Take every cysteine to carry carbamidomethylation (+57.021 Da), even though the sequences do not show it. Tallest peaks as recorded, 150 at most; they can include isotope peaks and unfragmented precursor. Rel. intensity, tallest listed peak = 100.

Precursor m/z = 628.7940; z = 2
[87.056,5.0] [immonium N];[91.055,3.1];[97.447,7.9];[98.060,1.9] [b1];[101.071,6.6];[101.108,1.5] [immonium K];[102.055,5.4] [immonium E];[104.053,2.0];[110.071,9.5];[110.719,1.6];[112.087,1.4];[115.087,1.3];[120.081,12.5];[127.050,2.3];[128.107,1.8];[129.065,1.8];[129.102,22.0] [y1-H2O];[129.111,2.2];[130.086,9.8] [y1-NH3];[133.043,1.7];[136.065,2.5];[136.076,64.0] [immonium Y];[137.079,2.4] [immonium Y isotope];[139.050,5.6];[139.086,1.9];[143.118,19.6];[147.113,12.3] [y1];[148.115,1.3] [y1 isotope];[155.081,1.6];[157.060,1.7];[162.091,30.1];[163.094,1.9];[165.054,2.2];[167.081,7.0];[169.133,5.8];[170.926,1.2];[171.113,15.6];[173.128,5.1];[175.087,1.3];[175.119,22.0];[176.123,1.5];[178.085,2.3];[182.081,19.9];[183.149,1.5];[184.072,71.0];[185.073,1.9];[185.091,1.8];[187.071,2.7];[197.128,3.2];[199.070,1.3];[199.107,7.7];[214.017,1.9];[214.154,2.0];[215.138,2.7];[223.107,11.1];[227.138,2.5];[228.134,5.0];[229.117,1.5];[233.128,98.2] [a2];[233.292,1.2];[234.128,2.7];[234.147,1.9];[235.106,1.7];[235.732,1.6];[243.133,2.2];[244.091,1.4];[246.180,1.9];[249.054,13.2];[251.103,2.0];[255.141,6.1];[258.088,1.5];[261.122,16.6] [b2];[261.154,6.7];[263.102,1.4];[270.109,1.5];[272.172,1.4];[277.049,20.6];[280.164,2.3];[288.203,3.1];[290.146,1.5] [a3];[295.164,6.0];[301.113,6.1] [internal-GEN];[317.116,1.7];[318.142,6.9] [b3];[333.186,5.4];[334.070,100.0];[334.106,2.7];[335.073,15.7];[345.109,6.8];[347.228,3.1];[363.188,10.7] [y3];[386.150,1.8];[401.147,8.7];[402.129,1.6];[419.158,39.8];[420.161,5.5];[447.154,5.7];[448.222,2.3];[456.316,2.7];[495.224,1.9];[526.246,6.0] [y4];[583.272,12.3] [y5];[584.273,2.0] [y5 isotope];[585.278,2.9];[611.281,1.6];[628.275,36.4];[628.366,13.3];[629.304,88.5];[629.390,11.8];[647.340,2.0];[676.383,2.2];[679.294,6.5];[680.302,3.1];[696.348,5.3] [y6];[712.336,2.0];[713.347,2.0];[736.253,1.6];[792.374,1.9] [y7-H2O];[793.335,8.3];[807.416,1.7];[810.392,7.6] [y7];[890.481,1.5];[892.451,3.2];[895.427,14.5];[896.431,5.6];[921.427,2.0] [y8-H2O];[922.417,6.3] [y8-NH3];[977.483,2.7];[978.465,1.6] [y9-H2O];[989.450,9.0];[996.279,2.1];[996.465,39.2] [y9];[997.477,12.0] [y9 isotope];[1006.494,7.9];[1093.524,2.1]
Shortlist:
#1 (+26)-AYGENIGYSEK (80%)
Neutral mass: 1255.573 Da

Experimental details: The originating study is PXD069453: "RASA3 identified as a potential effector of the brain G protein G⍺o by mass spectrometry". The sample comes from Mus musculus. The protein sample was treated with trypsin for digestion. Spectra were recorded on Q Exactive Plus using HCD fragmentation.